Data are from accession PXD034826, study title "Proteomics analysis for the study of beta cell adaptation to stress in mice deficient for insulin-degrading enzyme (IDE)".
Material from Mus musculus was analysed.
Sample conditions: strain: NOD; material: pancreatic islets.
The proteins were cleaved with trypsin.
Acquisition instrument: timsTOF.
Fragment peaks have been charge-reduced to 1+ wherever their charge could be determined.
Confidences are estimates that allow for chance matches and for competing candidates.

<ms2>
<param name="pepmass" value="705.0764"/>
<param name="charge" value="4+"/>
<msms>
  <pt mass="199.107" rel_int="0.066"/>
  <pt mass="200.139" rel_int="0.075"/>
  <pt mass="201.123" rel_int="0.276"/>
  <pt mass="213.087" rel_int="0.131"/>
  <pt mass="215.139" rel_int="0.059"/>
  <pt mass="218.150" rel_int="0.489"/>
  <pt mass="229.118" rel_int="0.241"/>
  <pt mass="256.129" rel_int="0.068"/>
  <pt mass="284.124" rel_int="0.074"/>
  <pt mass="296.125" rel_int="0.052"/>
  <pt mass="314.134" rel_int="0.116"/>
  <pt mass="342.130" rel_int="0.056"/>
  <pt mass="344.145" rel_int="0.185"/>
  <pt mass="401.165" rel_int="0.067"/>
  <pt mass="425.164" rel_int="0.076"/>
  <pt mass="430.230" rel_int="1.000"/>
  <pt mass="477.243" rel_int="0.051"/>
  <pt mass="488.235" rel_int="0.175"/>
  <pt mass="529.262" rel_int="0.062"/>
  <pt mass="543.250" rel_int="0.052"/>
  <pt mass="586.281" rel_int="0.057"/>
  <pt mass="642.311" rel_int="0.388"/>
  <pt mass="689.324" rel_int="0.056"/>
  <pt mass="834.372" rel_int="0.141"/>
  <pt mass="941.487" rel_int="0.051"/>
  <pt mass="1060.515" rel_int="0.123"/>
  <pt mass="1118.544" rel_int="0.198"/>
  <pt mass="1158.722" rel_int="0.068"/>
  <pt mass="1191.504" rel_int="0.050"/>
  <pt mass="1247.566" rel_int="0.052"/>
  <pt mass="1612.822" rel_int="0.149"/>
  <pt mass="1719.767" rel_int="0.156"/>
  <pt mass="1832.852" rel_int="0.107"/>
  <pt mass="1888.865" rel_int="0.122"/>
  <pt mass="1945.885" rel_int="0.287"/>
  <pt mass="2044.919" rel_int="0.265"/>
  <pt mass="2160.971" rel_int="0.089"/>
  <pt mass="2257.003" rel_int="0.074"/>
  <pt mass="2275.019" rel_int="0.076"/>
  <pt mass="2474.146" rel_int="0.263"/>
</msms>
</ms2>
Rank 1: IDDPTD[Carbamidomethyl]SKPEDWDKPEHIPDPDAK
ID confidence: long shot
Lower-ranked matches: IDDPTDSKPEDWD[Carbamidomethyl]KPEHIPDPDAK - long shot; IDDPTDSKPED[Carbamidomethyl]WDKPEHIPDPDAK - long shot; IDDPTDSK[Carbamidomethyl]PEDWDKPEHIPDPDAK - long shot
Observed mass: 2816.276 Da
Peak assignments, assuming the first: 218.150 -> y2 | 430.230 -> y4 | 642.311 -> y6 | 1118.544 -> y10 | 1888.865 -> y16 | 2474.146 -> y21 | 229.118 -> b2 | 344.145 -> b3 | 200.139 -> y2-H2O | 201.123 -> a2 | 199.107 -> internal PT | 213.087 -> internal DP | 284.124 -> internal PDA | 296.125 -> internal DPT-H2O | 314.134 -> internal DPT | 342.130 -> internal PED | 425.164 -> internal PDPD | 477.243 -> internal PEHI | 586.281 -> internal PTD[Carbamidomethyl]SK | 689.324 -> internal PEHIPD